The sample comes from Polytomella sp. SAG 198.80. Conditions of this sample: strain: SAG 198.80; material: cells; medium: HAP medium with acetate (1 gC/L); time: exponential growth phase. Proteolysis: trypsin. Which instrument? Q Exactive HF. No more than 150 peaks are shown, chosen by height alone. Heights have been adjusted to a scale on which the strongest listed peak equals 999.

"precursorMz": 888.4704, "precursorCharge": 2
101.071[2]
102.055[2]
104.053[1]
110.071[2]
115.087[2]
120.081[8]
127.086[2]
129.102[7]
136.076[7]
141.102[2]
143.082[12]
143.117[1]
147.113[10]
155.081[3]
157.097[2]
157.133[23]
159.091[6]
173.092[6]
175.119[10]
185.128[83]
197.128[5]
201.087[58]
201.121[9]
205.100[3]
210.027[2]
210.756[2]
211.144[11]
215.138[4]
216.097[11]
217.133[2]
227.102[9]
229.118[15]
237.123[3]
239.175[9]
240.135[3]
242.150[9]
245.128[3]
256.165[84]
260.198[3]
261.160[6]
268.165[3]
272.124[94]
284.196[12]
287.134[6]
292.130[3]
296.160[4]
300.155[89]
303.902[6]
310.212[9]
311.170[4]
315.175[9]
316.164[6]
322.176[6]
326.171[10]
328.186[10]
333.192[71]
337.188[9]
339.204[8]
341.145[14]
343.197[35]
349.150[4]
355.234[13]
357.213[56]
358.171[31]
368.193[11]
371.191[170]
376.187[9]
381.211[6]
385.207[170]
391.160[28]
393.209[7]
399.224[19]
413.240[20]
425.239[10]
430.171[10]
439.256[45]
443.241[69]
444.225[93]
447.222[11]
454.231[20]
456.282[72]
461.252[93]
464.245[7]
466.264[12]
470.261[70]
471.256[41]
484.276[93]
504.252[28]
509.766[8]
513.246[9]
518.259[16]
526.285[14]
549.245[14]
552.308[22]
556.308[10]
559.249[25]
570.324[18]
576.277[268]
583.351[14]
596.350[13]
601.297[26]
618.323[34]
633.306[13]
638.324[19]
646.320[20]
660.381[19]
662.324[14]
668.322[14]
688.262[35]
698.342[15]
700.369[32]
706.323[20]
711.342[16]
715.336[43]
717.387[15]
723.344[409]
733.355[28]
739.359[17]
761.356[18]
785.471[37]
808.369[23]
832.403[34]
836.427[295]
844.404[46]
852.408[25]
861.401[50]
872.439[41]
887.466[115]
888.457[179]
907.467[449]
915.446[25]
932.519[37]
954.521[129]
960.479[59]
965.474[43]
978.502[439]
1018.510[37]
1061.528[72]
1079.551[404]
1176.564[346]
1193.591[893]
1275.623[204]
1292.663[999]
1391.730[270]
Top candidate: IAAEVVNTAALFDQWK [0.99]
Molecular formula: C82H126N20O24
Monoisotopic mass: 1774.9254 Da
Mass error: +0.5 ppm
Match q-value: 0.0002
Protein match: Aspartate aminotransferase (PPAR00522_LOCUS18601, A0A7S0YPE3)
Protein positions: 341-356
Order not shown by the fragments: I1-A2
Assignments:
147.113	y1
333.192	y2
461.252	y3
576.277	y4
723.344	y5
836.427	y6
907.467	y7
978.502	y8
1079.551	y9
1193.591	y10
1292.663	y11
1391.730	y12
185.128	b2
256.165	b3
385.207	b4
484.276	b5
129.102	y1-H2O
316.164	y2-NH3
443.241	y3-H2O
444.225	y3-NH3
559.249	y4-NH3
706.323	y5-NH3
1176.564	y10-NH3
638.324	y11-NH3 2+
466.264	b5-H2O
157.133	a2
357.213	a4
456.282	a5
115.087	int AA-CO
143.082	int AA
155.081	int TA-H2O
173.092	int TA
201.087	int AE
216.097	int NT
229.118	int EV
261.160	int LF
272.124	int AAE
287.134	int NTA
300.155	int AEV
328.186	int EVV
358.171	int NTAA
371.191	int AAEV
376.187	int LFD
391.160	int FDQ
399.224	int AEVV
430.171	int DQW
447.222	int ALFD
101.071	imm(Q)
102.055	imm(E)
120.081	imm(F)
159.091	imm(W)